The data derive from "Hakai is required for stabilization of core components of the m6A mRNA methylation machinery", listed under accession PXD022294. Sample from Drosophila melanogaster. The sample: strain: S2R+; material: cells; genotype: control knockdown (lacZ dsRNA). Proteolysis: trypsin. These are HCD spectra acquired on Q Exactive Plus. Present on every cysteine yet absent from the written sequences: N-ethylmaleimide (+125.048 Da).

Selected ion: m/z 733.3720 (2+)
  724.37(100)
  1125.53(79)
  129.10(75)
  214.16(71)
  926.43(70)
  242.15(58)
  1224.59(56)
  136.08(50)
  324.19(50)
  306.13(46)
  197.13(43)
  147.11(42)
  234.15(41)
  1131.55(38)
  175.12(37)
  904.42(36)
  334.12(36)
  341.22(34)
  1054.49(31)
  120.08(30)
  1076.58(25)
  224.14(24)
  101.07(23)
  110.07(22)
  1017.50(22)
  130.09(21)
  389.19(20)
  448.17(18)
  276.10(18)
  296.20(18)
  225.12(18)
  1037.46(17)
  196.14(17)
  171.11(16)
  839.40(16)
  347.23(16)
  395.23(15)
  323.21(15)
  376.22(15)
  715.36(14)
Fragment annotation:
* 147.11 = y1
* 234.15 = y2
* 347.23 = y3
* 839.40 = y6
* 926.43 = y7
* 1054.49 = y8
* 1125.53 = y9
* 1224.59 = y10
* 242.15 = b2
* 341.22 = b3
* 129.10 = y1-H2O
* 130.09 = y1-NH3
* 1037.46 = y8-NH3
* 224.14 = b2-H2O
* 225.12 = b2-NH3
* 323.21 = b3-H2O
* 324.19 = b3-NH3
* 395.23 = b4-NH3
* 101.07 = a1
* 214.16 = a2
* 724.37 = p-H2O(2+)
* 171.11 = int(VA)
* 136.08 = imm Y
Best hit: QLVAQSCTYLSK
Confidence: 99%
Alternative assignments: none
Mods: only the fixed ones
Chemical formula: C64H104N16O21S
Source protein: Lethal (3) 80Fj, isoform A (l(3)80Fj, Q7PLL6)
Organism: Drosophila melanogaster
Measured neutral mass: 1464.729 Da
Order taken from the database: Q1-L2, C7-Y9